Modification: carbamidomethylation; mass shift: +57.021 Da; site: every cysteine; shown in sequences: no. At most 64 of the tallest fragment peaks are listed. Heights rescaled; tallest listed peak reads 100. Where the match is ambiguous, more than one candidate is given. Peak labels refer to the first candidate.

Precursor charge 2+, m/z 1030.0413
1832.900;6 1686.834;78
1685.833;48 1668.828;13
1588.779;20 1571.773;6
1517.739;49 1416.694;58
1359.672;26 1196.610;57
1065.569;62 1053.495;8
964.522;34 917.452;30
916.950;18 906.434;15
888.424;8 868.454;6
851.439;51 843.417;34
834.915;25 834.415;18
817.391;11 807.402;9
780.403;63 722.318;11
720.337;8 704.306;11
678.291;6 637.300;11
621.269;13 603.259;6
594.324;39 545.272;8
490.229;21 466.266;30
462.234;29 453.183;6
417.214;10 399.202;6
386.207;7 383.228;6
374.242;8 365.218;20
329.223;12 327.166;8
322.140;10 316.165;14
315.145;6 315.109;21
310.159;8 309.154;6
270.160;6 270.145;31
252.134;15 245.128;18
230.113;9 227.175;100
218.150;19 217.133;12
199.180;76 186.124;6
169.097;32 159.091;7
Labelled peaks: [(218.150, "y2 +AK"), (365.218, "y3 +F"), (466.266, "y4 +T"), (594.324, "y5 +Q"), (780.403, "y6 +W"), (851.439, "y7 +A"), (964.522, "y8 +L"), (1065.569, "y9 +T"), (1196.610, "y10 +M"), (1359.672, "y11 +Y"), (1416.694, "y12 +G"), (1517.739, "y13 +T"), (1588.779, "y14 +A"), (1685.833, "y15 +P"), (843.417, "y15^2+"), (1832.900, "y16 +F"), (916.950, "y16^2+"), (227.175, "b2 +IL"), (374.242, "b3 +F"), (834.415, "y7-17"), (199.180, "a2"), (169.097, "int PA"), (217.133, "int FP-28"), (230.113, "int QT"), (245.128, "int FP"), (252.134, "int PAT-18"), (270.145, "int PAT"), (315.145, "int WQ"), (316.165, "int FPA"), (322.140, "int TGY"), (327.166, "int PATG"), (417.214, "int FPAT"), (453.183, "int TGYM"), (490.229, "int PATGY"), (621.269, "int PATGYM"), (159.091, "imm(W)"), (917.452, "y16^2+ isotope"), (1686.834, "y15 isotope")]
Ranked matches: {"ILFPATGYMTLAWQTFAK": 0.99}
Molecular formula: C100H147N21O24S | Precursor mass error: +1.5 ppm | Explained intensity: 81% | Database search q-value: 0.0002 | Neutral mass: 2058.068 Da | Order not fixed by the main ion series: A17-K18

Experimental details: Organism(s): Drosophila melanogaster. Ovaries lysed in SDS, acetone precipitated, urea denatured, reduced, alkylated, trypsin digested; biotinylated peptides enriched on streptavidin beads and eluted with acetonitrile/TFA; label-free LC-MS/MS on Orbitrap Eclipse. The sample: material: ovary; extract: streptavidin-enriched biotinylated peptides. The digesting enzyme was trypsin. The measurements used Orbitrap Eclipse as the mass spectrometer and HCD for fragmentation.